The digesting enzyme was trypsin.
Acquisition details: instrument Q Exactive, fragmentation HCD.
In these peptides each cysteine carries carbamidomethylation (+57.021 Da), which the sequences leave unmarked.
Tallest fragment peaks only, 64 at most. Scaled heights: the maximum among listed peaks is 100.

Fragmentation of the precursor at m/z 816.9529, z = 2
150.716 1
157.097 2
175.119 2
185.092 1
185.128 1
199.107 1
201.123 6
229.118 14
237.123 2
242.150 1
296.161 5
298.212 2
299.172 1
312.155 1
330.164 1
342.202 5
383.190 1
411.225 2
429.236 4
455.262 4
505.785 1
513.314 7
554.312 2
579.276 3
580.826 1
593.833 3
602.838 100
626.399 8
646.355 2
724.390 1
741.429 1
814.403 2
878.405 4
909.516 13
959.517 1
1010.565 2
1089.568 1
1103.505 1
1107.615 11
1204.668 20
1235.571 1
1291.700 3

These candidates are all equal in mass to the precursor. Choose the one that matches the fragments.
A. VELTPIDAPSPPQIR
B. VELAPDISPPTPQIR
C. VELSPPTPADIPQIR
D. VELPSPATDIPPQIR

Candidate C.

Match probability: 99%
Peak identities: y11(2+) at 602.838, y11 at 1204.668, b2 at 229.118, y8 at 909.516, y10 at 1107.615, y5 at 626.399, y4 at 513.314, a2 at 201.123, b3 at 342.202, internal PPT at 296.161, y8(2+) at 455.262, b4 at 429.236, y12 at 1291.700, internal PPTPAD at 579.276, y11-H2O(2+) at 593.833, y10(2+) at 554.312, y12(2+) at 646.355, y1 at 175.119, internal SP-CO at 157.097, y9 at 1010.565, b4-H2O at 411.225, internal ELS-H2O at 312.155, y9(2+) at 505.785, internal SP at 185.092, internal SPPT at 383.190, internal QI at 242.150, internal PT at 199.107, b7 at 724.390, y6 at 741.429, internal ELS at 330.164